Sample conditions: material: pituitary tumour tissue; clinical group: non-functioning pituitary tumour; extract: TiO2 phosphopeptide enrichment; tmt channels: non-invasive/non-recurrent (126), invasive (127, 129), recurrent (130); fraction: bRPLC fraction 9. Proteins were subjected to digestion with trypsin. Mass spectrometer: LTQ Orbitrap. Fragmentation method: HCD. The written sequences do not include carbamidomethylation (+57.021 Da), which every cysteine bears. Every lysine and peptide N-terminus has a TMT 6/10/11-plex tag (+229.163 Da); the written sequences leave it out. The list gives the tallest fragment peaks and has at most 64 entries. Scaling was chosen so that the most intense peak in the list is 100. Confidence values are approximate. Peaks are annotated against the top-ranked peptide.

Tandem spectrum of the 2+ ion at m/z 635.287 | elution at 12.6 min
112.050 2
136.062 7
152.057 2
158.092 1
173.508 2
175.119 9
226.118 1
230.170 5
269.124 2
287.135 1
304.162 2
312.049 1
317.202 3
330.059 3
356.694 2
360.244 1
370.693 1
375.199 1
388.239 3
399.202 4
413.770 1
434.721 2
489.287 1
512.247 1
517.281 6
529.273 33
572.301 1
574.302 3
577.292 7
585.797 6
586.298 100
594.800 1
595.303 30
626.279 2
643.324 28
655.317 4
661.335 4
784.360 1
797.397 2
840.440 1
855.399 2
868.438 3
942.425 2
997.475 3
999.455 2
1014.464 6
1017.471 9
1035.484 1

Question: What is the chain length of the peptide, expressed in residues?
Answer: 10 residues in total.

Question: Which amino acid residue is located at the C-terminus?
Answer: The residue is arginine (R).

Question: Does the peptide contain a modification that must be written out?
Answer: Yes, this peptide has phosphorylation on S5.

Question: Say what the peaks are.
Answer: 158.09 = y1-NH3, 175.12 = y1, 226.12 = int PGA, 230.17 = intact tag, 287.14 = y2-NH3, 304.16 = y2, 317.20 = b1, 360.24 = a2, 375.20 = y3, 388.24 = b2, 489.29 = a3, 512.25 = y5-NH3, 517.28 = b3, 529.27 = y5, 574.30 = b4, 586.30 = precursor-H3PO4(2+), 626.28 = precursor-H2O(2+), 643.32 = b5-H3PO4, 655.32 = y7-H3PO4, 784.36 = y8-H3PO4, 797.40 = b7-H3PO4, 855.40 = y9-H3PO4, 868.44 = b8-H3PO4, 997.48 = b9-H3PO4

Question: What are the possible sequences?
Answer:
#1 SAEGS(+79.97)PGAER [almost certain, 99%]

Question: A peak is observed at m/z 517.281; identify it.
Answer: At m/z 517.281: b3, corresponding to the first 3 residues (SAE), charge 1+.

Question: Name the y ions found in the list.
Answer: y1, y2, y3 and y5.